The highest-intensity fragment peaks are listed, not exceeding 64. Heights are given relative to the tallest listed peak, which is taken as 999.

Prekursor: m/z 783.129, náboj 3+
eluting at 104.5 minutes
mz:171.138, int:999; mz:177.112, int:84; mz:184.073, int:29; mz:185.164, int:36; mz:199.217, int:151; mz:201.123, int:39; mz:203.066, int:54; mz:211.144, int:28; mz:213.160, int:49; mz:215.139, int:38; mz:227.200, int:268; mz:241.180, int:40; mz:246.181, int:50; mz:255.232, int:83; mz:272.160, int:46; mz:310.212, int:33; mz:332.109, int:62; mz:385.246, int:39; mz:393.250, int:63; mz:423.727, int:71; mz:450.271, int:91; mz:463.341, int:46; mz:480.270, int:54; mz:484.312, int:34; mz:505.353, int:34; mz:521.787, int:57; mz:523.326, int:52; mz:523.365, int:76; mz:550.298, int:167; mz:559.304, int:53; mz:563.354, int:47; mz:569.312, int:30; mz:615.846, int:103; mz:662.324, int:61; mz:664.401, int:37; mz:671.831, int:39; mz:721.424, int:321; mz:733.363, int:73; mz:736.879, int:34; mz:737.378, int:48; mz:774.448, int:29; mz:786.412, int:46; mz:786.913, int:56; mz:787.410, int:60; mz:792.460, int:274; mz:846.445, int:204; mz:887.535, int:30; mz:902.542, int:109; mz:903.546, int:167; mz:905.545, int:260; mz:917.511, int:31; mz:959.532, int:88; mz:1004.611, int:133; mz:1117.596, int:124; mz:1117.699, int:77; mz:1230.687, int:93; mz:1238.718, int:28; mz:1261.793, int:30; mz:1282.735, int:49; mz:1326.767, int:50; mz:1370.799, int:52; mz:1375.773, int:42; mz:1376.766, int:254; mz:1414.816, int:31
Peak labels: 185.164: LV-28 internal; 213.160: LV internal; 215.139: IT internal; 246.181: y2; 272.160: ITG internal; 385.246: LITG internal; 393.250: y3; 423.727: b8^2; 450.271: y4; 480.270: b9^2; 521.787: b10-18^2; 550.298: b11-18^2; 559.304: b11^2; 563.354: y5; 615.846: b12^2; 662.324: b6; 664.401: y6; 721.424: y7; 733.363: b7; 774.448: y8-18; 792.460: y8; 846.445: b8; 887.535: y9-18; 905.545: y9; 959.532: b9; 1004.611: y10; 1117.596: b11; 1117.699: y11; 1230.687: b12
Proposed sequence: NAKYNAALITGILVLAGTIGFVK (confidence 0.99)
Modified residues: none | Formula: C110H183N27O29 | Matched intensity: 46% | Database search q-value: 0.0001 | Protein: RH19679p (COX7B, Q9VVG5) | Species: Drosophila melanogaster

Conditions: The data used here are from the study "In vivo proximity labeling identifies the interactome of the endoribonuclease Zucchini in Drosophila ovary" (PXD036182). Sample origin: Drosophila melanogaster. TurboID proximity labeling in Drosophila ovaries was used to map the proximal proteome of the piRNA biogenesis endoribonuclease Zucchini (Zuc). Biotinylated peptides from ovaries expressing Zuc-TurboID were compared with a control TurboID construct, here a nuclear export signal (NES) TurboID. The proteins underwent trypsin digestion. Spectra were acquired by HCD fragmentation; the instrument was Orbitrap Eclipse.